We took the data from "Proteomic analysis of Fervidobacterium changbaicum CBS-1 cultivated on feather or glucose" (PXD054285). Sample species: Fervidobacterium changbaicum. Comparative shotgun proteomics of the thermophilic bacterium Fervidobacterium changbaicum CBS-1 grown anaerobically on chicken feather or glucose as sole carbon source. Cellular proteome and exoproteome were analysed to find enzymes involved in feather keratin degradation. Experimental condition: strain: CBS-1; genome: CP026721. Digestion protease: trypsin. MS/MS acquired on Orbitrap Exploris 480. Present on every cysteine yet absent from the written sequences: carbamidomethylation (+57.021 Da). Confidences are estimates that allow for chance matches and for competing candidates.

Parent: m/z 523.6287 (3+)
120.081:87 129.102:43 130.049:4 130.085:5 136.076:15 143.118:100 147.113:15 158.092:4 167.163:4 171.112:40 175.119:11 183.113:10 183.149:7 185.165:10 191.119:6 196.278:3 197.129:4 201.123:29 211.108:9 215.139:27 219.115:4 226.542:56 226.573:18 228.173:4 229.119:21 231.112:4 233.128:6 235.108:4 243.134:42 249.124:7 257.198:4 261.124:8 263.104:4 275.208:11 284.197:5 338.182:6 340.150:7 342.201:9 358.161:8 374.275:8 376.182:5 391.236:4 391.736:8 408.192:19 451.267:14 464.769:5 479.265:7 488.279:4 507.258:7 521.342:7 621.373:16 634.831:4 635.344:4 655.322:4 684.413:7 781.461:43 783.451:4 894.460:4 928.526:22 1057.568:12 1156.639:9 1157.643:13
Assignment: AVIEVEFPYFVKK [secure]
Mods: none | Elemental formula: C78H117N15O19 | Theoretical neutral mass: 1567.8650 Da | Precursor error: -0.5 ppm | Matched intensity: 71% | Backbone bonds with an ion: 11 of 12 | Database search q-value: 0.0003 | Protein: GTP cyclohydrolase FolE2 (folE2, A0ABX5QQ92) | Protein positions: 95-107 | Precursor neutral mass: 1567.864 Da | Order not shown by the fragments: A1-V2
Fragment ions: 120.081: immonium F, 129.102: y1-H2O, 130.085: y1-NH3, 136.076: immonium Y, 143.118: a2, 147.113: y1, 171.112: b2, 201.123: internal EV-CO, 211.108: internal EV-H2O, 215.139: internal IE-CO, 229.119: internal EV, 233.128: internal PY-CO, 243.134: internal IE, 257.198: y2-H2O, 261.124: internal PY, 275.208: y2, 284.197: b3, 340.150: internal EVE-H2O, 342.201: internal VIE, 358.161: internal EVE, 374.275: y3, 391.236: y6 2+, 408.192: internal FPY, 464.769: y7 2+, 507.258: internal PYFV, 521.342: y4, 634.831: y10-NH3 2+, 684.413: y5, 781.461: y6, 928.526: y7, 1057.568: y8, 1156.639: y9